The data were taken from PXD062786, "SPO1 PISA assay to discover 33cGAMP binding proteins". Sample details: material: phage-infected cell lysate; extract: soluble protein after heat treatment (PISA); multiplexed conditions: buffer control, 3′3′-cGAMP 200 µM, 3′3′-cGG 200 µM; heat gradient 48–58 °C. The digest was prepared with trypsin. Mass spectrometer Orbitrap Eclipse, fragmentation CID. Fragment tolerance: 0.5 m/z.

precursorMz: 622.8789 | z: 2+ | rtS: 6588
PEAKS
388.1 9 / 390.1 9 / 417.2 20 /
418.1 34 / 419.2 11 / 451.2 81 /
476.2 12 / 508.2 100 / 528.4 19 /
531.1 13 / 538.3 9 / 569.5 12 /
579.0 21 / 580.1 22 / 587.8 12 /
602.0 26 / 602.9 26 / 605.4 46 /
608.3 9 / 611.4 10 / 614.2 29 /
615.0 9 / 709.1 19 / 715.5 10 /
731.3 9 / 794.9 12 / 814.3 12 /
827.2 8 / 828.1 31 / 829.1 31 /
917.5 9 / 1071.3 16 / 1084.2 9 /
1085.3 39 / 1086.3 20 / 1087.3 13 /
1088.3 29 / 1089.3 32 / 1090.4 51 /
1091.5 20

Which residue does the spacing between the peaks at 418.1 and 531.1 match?
Gap 113.0: leucine or isoleucine (L/I), residue mass 113.1.

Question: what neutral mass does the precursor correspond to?
By the relation M = (m/z − 1.00728) × 2, M is 1243.743 Da.

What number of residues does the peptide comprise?
Residues: 8.

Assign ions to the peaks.
m/z 417.2: y3
m/z 827.2: y7
m/z 418.1: b1
m/z 531.1: b2
m/z 602.0: b3
m/z 828.1: b5
m/z 390.1: a1
m/z 419.2: b1 isotope

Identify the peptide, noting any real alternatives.
[+304.2071]-LLAPEIER (confidence 85%); else something else (confidence 15%)

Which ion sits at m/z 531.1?
The ion observed at m/z 531.1 is b2. It represents the first 2 residues (LL), charge 1+.

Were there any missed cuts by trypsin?
None were missed.